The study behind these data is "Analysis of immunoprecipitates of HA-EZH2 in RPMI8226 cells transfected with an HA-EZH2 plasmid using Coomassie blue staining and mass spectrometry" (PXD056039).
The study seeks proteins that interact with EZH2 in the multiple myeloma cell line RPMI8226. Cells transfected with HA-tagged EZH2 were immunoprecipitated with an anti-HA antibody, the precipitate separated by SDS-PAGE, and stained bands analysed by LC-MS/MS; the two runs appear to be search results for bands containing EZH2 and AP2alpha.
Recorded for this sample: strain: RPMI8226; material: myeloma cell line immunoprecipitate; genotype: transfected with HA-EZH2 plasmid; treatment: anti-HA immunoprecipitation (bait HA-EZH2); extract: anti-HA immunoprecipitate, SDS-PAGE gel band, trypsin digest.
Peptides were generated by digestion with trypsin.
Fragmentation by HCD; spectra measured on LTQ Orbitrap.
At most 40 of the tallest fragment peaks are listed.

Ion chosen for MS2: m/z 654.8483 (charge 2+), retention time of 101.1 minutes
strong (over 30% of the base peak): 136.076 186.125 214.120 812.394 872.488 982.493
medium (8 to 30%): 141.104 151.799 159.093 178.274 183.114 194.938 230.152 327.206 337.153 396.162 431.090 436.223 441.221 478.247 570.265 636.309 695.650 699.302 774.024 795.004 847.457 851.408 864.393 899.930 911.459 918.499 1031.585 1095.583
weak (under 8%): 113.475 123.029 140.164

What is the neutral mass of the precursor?
1307.682 Da, the result of (m/z minus 1.00728) times 2.

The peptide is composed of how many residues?
11 residues.

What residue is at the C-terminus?
Residue: lysine (K).

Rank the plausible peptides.
NVIAVLEEFM[+15.9949]K
Posterior probability: 0.99
Other possibilities: none close

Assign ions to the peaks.
a2 = 186.125 | b2 = 214.120 | y2-CH4SO = 230.152 | b3 = 327.206 | y3 = 441.221 | y4 = 570.265 | y5 = 699.302 | y6 = 812.394 | y7-CH4SO = 847.457 | y7 = 911.459 | y8-CH4SO = 918.499 | y8 = 982.493 | y9-CH4SO = 1031.585 | y9 = 1095.583

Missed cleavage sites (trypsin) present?
Zero missed sites.

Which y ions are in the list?
y3, y4, y5, y6, y7, y8 and y9.

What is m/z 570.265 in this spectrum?
m/z 570.265, ion y4, the last 4 residues (EFMK), charge 1+.

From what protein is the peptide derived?
Protein Njmu-R1 (C17orf75, Q9HAS0), residues 379 to 389.